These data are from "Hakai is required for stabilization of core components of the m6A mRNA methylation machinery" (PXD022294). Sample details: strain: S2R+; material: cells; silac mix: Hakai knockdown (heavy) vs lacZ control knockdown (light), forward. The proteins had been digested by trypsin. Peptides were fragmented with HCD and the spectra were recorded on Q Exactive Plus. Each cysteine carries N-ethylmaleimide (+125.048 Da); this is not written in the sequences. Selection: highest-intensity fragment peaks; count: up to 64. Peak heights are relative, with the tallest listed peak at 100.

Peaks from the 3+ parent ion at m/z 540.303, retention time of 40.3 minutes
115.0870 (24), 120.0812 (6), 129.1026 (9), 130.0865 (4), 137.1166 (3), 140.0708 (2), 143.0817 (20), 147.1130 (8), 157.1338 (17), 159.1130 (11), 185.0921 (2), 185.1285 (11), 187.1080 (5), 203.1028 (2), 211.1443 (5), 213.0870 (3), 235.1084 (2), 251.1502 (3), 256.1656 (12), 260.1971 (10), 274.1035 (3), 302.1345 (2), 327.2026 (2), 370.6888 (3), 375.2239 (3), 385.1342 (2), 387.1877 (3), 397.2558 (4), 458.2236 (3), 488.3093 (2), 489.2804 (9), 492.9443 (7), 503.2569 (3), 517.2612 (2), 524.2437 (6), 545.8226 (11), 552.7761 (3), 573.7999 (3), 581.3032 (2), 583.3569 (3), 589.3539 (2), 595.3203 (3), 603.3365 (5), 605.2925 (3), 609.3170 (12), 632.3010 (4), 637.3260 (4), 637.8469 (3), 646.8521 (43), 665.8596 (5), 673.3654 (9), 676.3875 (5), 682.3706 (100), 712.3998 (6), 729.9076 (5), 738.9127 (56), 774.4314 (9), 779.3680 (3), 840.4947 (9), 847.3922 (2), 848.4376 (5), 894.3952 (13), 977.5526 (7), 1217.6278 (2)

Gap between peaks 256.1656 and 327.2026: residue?
Gap: 71.0370 | Match: alanine (A) | Residue mass: 71.0371

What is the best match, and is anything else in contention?
AAIASDIHKESVHLK
Confidence: confident

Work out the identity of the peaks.
  115.0870 a2
  129.1026 y1-H2O
  130.0865 y1-NH3
  143.0817 b2
  147.1130 y1
  157.1338 int(AI-CO)
  159.1130 int(SV-CO)
  185.1285 int(AI)
  187.1080 int(SV)
  251.1502 int(IH)
  256.1656 b3
  260.1971 y2
  274.1035 int(ASD)
  327.2026 b4
  387.1877 int(IASD)
  397.2558 y3
  489.2804 y8²⁺
  492.9443 y13³⁺
  545.8226 y9²⁺
  583.3569 y5
  603.3365 y10²⁺
  637.8469 y11-H2O²⁺
  646.8521 y11²⁺
  673.3654 y12-H2O²⁺
  682.3706 y12²⁺
  712.3998 y6
  729.9076 y13-H2O²⁺
  738.9127 y13²⁺
  774.4314 y14²⁺
  840.4947 y7
  977.5526 y8
Likely co-fragmented peptide: ETGDSTIDLK [z=2] - y3 375.2239, y4 488.3093, y5 589.3539, y6 676.3875, y8 848.4376